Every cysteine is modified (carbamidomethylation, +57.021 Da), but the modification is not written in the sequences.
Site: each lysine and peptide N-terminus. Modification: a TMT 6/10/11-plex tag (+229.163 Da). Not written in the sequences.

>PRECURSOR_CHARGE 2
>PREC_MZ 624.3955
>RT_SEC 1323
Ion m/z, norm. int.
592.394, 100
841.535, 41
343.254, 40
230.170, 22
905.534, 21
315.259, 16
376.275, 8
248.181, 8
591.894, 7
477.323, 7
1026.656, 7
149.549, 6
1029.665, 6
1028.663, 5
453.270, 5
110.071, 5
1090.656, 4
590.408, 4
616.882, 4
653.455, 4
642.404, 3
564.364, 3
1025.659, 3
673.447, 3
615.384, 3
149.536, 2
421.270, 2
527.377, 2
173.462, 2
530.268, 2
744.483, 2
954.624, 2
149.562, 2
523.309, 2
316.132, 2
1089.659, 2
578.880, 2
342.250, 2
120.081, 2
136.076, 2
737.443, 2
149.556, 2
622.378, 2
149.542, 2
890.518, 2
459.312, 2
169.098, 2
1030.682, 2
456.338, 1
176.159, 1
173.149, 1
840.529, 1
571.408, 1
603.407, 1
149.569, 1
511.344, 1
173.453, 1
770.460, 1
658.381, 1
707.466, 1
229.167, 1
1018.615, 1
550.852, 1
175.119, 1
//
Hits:
#1 LPAM[Oxidation]ITK (confidence 99%)
Modifications: oxidation on M4
Elemental formula: C51[13C]8H104N10[15N]2O14S
Calculated mass: 1246.7725 Da
Precursor mass error: +3.2 ppm
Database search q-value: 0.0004
Protein match: IQ domain-containing protein N (IQCN, Q9H0B3)
Residues: 497-503
Taxon: Homo sapiens
Stretches of unproven order: P2-A3
Explained peaks: 376.28 y1 +K, 477.32 y2 +T, 590.41 y3 +I, 737.44 y4 +M[Oxidation], 905.53 y6 +PA, 453.27 y6++, 343.25 b1 +L, 511.34 b3 +PA, 658.38 b4 +M[Oxidation], 459.31 y2-H2O, 673.45 y4-CH4SO, 744.48 y5-CH4SO, 841.54 y6-CH4SO, 421.27 y6-CH4SO++, 707.47 b5-CH4SO, 315.26 a1, 592.39 precursor-CH4SO++, 615.38 precursor-H2O++, 316.13 int(PAM[Oxidation]), 530.27 int(PAM[Oxidation]IT), 230.17 intact tag

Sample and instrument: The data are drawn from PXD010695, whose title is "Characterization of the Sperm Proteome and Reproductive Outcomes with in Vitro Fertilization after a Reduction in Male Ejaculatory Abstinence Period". The sample was obtained from Homo sapiens. Conditions of this sample: material: sperm from semen; clinical group: normal. The peptides come from proteins digested with trypsin. Spectra were acquired by HCD fragmentation; the instrument was Orbitrap Fusion.